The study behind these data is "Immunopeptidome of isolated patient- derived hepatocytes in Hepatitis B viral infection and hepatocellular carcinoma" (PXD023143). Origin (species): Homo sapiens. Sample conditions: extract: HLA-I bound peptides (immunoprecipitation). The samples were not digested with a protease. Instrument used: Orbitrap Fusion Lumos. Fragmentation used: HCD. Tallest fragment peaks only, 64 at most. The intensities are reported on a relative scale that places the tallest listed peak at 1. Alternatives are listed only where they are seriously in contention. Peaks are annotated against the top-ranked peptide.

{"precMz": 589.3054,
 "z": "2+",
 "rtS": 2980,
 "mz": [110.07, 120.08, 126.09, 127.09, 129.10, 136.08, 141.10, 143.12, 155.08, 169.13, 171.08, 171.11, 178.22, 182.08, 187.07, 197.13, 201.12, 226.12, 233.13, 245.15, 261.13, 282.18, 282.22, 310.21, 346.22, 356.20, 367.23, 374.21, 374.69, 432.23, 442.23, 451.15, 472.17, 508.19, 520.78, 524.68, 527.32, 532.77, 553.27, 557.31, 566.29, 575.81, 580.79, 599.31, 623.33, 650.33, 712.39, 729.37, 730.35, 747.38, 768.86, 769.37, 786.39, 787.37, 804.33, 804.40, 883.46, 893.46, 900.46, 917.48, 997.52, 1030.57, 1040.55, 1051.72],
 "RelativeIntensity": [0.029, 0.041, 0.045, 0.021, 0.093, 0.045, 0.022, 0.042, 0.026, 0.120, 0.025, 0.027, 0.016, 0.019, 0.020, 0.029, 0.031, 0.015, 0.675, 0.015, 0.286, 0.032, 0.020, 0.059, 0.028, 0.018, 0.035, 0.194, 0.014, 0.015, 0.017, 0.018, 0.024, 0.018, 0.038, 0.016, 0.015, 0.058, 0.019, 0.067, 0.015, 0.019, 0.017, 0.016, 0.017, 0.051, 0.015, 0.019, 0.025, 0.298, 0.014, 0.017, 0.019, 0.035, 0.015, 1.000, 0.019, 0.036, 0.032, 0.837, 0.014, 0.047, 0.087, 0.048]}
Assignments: 182.08 (y(1)); 553.27 (y(4)); 650.33 (y(5)); 747.38 (y(6)); 804.40 (y(7)); 917.48 (y(8)); 1030.57 (y(9)); 261.13 (b(2)); 374.21 (b(3)); 729.37 (y(6)-18); 730.35 (y(6)-17); 786.39 (y(7)-18); 787.37 (y(7)-17); 900.46 (y(8)-17); 197.13 (b(2)-64); 310.21 (b(3)-64); 356.20 (b(3)-18); 367.23 (b(4)-64); 233.13 (a(2)); 346.22 (a(3)); 557.31 (parent-64^2); 580.79 (parent-17^2); 127.09 (int(GP-28)); 143.12 (int(IG-28)); 155.08 (int(GP)); 171.11 (int(IG)); 136.08 (Y immonium)
Leading candidate: M[Oxidation]IIGPPRTNY - 99%
PTMs: oxidation on M1
Chemical formula: C52H84N14O15S
Monoisotopic mass: 1176.5961 Da
Intensity explained: 78%
Bonds covered: 7 of 9
Source protein: Ubiquitin-conjugating enzyme E2 variant 2 (UBE2V2, Q15819)
Measured neutral mass: 1176.596 Da
Order taken from the database: R7-N9